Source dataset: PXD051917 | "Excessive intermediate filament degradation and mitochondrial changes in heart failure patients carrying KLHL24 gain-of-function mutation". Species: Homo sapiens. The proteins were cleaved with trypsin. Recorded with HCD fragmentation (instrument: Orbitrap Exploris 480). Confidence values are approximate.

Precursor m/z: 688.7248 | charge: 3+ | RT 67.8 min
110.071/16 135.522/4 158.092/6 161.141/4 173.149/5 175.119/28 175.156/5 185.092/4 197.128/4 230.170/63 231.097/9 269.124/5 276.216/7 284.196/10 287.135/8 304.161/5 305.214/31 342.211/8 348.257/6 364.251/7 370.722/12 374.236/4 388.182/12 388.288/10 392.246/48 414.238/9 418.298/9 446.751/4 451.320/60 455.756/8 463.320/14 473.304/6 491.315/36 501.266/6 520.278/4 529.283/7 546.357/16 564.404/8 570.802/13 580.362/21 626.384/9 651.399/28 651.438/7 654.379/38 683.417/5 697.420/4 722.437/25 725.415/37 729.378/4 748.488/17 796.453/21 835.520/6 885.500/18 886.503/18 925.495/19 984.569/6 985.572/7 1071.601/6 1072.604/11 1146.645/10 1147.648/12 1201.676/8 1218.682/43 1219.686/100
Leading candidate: (tmtpro)-LQHGSTETASPSIK(tmtpro) [0.99]
PTMs: a TMTpro tag on the N-terminus and a TMTpro tag on K14; Formula: C77[13C]14H152N20[15N]4O29; Calculated monoisotopic mass: 2063.1508 Da; Precursor mass error: +0.9 ppm; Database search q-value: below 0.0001; From protein: Neuron navigator 1 (NAV1, Q8NEY1); Order taken from the database: T6-E7, T8-A9
Peak assignments: 451.32 y1 | 564.40 y2 | 651.44 y3 | 748.49 y4 | 835.52 y5 | 418.30 b1 | 546.36 b2 | 683.42 b3 | 342.21 b3^2 | 370.72 b4^2 | 414.24 b5^2 | 529.28 b7^2 | 1219.69 y9-H2O | 455.76 b6-H2O^2 | 520.28 b7-H2O^2 | 570.80 b8-H2O^2 | 110.07 H immonium | 305.21 whole tag
Probably co-isolated: (tmtpro)-SVYAAEK(tmtpro) (2+), giving 491.32 b2 | 580.36 y2 | 651.40 y3 | 654.38 b3 | 722.44 y4 | 725.42 b4 | 796.45 b5 | 885.50 y5 | 925.50 b6 | 984.57 y6